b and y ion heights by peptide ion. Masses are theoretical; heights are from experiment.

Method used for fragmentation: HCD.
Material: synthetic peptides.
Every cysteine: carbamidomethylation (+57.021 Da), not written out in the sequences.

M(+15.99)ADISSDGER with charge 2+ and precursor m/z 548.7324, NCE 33
175.119	13	y1
219.080	51	b2
334.107	47	b3
361.183	33	y3
447.191	7	b4
476.210	10	y4
563.242	22	y5
650.274	100	y6
763.358	54	y7
878.385	73	y8
949.422	21	y9

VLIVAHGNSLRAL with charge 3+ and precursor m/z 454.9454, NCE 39
132.102	3	y1
203.139	2	y2
213.160	31	b2
280.182	1	y5++
326.244	4	b3
359.240	4	y3
434.243	70	y8++
469.762	13	y9++
472.324	4	y4
519.296	8	y10++
559.356	8	y5
575.838	4	y11++
632.380	1	y12++
673.399	17	y6
730.421	100	y7
867.480	25	y8
938.517	31	y9
1037.585	10	y10

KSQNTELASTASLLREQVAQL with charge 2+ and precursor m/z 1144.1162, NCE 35
132.102	12	y1
216.134	22	b2
260.160	18	y2
344.193	46	b3
458.236	49	b4
559.283	29	b5
688.326	60	b6
801.410	58	b7
843.468	65	y7
865.458	16	b16++
872.447	42	b8
929.487	40	b17++
956.552	55	y8
979.021	36	b18++
1014.540	47	b19++
1069.636	32	y9
1078.569	29	b20++
1156.668	73	y10
1227.706	67	y11
1328.753	55	y12
1415.785	100	y13
1486.822	94	y14
1599.906	24	y15